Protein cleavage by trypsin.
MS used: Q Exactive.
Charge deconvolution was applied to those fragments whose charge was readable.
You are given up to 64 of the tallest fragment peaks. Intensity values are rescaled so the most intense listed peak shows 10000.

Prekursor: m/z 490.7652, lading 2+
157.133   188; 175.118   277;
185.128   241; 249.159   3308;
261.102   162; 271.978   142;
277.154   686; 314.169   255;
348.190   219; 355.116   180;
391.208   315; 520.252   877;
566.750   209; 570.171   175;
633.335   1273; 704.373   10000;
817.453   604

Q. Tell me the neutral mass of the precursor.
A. 979.516 Da, obtained as 2 × (m/z − 1.00728).

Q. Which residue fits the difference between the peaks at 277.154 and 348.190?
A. A gap of 71.036 fits alanine (A), residue mass 71.037.

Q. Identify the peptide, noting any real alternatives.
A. YIALELCR
Reliability: 0.99

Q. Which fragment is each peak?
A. 175.118 = y1, 391.208 = y3, 520.252 = y4, 633.335 = y5, 704.373 = y6, 817.453 = y7, 277.154 = b2, 348.190 = b3, 261.102 = y2-NH3, 249.159 = a2, 157.133 = IA-CO internal, 185.128 = IA internal, 314.169 = ALE internal

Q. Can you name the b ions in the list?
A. b2 and b3.

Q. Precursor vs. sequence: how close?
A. The calculated m/z comes out at 490.7653, for an error of -0.2 ppm.

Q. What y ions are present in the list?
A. y1, y3, y4, y5, y6 and y7.